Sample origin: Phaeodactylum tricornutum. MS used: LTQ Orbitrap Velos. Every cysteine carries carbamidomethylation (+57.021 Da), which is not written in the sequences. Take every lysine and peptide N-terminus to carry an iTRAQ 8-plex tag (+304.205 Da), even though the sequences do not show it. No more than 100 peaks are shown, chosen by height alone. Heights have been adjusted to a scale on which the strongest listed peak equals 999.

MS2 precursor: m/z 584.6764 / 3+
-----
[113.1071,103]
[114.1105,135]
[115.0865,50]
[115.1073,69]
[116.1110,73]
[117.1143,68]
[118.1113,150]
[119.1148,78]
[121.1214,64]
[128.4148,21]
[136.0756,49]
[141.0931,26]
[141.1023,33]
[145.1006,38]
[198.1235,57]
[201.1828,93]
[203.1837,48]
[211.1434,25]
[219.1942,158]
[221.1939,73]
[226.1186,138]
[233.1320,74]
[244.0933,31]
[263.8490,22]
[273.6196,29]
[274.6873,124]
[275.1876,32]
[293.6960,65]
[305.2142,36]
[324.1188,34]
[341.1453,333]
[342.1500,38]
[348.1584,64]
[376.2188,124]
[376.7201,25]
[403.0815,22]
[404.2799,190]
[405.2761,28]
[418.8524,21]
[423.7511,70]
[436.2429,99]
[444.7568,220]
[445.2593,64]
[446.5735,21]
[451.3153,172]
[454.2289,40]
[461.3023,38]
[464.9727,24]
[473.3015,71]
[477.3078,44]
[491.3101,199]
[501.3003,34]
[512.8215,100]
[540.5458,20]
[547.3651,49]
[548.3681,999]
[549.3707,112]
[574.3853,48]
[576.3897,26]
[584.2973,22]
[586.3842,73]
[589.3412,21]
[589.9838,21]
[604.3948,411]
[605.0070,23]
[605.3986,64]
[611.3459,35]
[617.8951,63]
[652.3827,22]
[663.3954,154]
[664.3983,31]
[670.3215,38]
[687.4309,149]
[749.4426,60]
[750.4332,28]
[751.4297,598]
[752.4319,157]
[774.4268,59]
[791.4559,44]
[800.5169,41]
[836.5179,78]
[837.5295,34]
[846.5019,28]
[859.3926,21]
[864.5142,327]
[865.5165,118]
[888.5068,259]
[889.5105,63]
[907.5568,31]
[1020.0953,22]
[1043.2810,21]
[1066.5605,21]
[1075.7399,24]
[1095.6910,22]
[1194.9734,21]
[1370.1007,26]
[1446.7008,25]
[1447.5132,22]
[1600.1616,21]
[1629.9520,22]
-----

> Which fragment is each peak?
451.3153  y1
548.3681  y2
274.6873  y2^2
663.3954  y3
791.4559  y4
888.5068  y5
444.7568  y5^2
501.3003  y6^2
404.2799  b1
491.3101  b2
604.3948  b3
751.4297  b4
864.5142  b5
774.4268  y4-NH3
436.2429  y5-NH3^2
473.3015  b2-H2O
586.3842  b3-H2O
687.4309  b4-CH4SO
800.5169  b5-CH4SO
846.5019  b5-H2O
836.5179  a5
198.1235  internal-PQ-CO
211.1434  internal-LP
226.1186  internal-PQ
244.0933  internal-QD
341.1453  internal-PQD
348.1584  internal-SIM[+15.9949]
454.2289  internal-LPQD
305.2142  tag ion
113.1071  tag reporter
114.1105  tag reporter
115.1073  tag reporter
116.1110  tag reporter
117.1143  tag reporter
118.1113  tag reporter
119.1148  tag reporter
121.1214  tag reporter
275.1876  y2^2 13C
342.1500  internal-PQD 13C
405.2761  b1 13C
445.2593  y5^2 13C
549.3707  y2 13C
605.3986  b3 13C
664.3983  y3 13C
752.4319  b4 13C
837.5295  a5 13C
865.5165  b5 13C
889.5105  y5 13C

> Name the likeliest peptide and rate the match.
VSIM[+15.9949]LPQDPK (99%)

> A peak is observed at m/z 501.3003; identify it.
m/z 501.3003 is due to y6^2, that is, the last 6 residues (LPQDPK), charge 2+.

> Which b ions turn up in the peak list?
b1, b2, b3, b4 and b5.

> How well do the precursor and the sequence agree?
Referenced to the computed m/z of 584.6777, the error is -2.2 ppm.